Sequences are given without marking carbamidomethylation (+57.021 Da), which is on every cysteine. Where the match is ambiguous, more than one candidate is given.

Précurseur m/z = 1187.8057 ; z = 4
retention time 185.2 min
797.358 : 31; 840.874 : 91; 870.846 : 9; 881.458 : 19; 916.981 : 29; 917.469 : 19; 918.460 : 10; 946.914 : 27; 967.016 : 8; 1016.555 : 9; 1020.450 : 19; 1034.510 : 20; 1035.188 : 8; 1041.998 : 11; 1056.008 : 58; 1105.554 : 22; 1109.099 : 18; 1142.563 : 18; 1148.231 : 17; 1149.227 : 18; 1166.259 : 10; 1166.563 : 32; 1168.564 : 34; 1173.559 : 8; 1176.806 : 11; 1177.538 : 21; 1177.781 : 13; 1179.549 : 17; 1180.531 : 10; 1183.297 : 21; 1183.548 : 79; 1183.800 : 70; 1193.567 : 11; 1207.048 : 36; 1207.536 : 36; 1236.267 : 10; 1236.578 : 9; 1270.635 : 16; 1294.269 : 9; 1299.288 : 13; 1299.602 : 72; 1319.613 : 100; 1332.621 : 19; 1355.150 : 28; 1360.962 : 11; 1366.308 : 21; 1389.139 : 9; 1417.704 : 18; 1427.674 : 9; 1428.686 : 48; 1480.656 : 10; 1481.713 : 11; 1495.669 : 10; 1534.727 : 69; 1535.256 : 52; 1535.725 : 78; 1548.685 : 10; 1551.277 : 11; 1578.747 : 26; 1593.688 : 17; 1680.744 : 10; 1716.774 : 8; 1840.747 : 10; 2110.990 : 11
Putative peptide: ATQLLREAEEEFWQNQHPQPYIFPDSPGGTSFERYECYK
Chance of being right: 60%
Observed mass: 4747.194 Da
Assigned peaks: 797.36 y13^2 | 840.87 y14^2 | 946.91 y16^2 | 1020.45 y17^2 | 1056.01 b17^2 | 1168.56 b19^2 | 1183.30 prec-H2O^4 | 1183.55 prec-NH3^4 | 1183.80 prec-NH3^4+i | 1207.05 y20^2 | 1270.64 b11 | 1319.61 y22^2 | 1355.15 b22^2 | 1417.70 b12 | 1428.69 b23^2 | 1534.73 b25^2 | 1593.69 y13 | 1680.74 y14 | 2110.99 b17

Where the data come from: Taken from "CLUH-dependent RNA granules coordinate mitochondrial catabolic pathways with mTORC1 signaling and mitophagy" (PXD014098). The sample material stems from Mus musculus. The sample: material: primary hepatocytes; genotype: liver-specific Cluh knockout. Digestion protease: trypsin. Instrument: Q Exactive (fragmentation by HCD).